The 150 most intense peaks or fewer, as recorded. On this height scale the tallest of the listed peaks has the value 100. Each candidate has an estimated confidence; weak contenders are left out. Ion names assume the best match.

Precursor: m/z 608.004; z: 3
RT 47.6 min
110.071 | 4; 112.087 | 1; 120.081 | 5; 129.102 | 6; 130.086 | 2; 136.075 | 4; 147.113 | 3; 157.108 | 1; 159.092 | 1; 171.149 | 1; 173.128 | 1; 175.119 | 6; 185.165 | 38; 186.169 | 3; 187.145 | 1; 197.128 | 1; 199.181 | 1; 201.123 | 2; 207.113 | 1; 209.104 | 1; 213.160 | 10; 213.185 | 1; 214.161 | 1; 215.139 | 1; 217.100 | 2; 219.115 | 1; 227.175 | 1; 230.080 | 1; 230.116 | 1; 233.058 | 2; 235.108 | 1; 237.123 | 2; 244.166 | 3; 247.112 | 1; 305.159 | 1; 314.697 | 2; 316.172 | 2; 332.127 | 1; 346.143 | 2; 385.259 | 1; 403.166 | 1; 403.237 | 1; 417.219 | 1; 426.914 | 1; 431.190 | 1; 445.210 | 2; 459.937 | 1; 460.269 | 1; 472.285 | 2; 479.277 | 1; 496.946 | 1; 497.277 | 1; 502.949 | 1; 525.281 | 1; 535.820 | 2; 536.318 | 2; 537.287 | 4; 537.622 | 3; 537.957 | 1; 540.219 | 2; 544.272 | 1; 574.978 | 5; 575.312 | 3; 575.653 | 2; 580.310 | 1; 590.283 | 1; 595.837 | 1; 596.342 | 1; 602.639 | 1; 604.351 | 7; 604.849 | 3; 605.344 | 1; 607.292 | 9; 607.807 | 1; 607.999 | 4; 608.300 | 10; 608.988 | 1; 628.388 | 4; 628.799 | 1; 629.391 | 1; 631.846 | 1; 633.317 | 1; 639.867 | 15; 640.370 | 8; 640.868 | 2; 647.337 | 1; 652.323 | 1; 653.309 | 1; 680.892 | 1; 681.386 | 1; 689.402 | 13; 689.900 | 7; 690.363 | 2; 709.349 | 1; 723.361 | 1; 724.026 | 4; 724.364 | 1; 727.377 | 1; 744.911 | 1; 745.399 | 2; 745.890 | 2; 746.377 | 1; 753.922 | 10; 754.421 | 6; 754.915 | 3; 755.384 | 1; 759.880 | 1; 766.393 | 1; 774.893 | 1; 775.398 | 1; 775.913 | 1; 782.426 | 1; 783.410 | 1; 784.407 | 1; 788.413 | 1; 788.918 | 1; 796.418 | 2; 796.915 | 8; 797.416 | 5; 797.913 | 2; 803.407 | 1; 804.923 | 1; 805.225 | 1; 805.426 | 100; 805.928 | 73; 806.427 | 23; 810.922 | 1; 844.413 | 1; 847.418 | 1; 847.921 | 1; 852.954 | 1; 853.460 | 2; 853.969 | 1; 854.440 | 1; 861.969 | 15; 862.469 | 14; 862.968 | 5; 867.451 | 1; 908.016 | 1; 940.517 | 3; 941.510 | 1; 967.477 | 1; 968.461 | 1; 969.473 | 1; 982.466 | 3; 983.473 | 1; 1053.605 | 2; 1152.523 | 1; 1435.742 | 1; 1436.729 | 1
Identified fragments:
110.07 imm(H)
112.09 imm(R-17)
157.11 y1-18
175.12 y1
185.17 a2
186.17 a2+i
187.15 internal-IT-28
197.13 internal-IT-18
209.10 internal-AH
213.16 b2
214.16 b2+i
215.14 internal-IT
217.10 internal-IC
233.06 internal-CE
314.70 y5^2
316.17 b3
332.13 internal-CEV
346.14 internal-ICE
385.26 y3
403.17 internal-CEVA
417.22 a4
445.21 b4
472.29 y4
479.28 y8^2
502.95 y13^3
535.82 y9^2
536.32 y9^2+i
537.29 y14^3
537.62 y14^3+i
537.96 y14^3+2i
574.98 y15^3
575.31 y15^3+i
595.84 y10-17^2
596.34 y10-17^2+i
604.35 y10^2
604.85 y10^2+i
628.39 y5
629.39 y5+i
639.87 y11^2
640.37 y11^2+i
640.87 y11^2+2i
680.89 y12-17^2
689.40 y12^2
689.90 y12^2+i
744.91 y13-18^2
753.92 y13^2
754.42 y13^2+i
796.42 y14-18^2
796.92 y14-17^2
797.42 y14-17^2+i
797.91 y14-17^2+2i
805.43 y14^2
805.93 y14^2+i
806.43 y14^2+2i
853.46 y15-17^2
853.97 y15-17^2+i
861.97 y15^2
862.47 y15^2+i
862.97 y15^2+2i
940.52 y8-17
1053.61 y9-17
Sequences that fit:
1) VICEVAHITLDRSPLR 0.99
Mods: none | Molecular formula: C79H136N24O23S | Monoisotopic mass: 1820.9931 Da | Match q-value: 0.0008 | Order not fixed by the main ion series: T9-D11, P14-L15

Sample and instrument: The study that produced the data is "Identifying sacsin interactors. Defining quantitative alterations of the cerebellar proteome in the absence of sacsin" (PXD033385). Species listed for the study: Homo sapiens and Mus musculus. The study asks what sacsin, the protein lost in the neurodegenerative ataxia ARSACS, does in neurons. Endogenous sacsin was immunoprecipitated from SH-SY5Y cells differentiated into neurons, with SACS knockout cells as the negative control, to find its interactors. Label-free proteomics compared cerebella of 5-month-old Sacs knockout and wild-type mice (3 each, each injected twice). Recorded for this sample: strain: C57BL/6; material: cerebellum; genotype: wild type; extract: whole tissue lysate (8 M urea); method: Orbitrap Exploris 480. The enzyme used for digestion was trypsin. Fragmentation technique: HCD.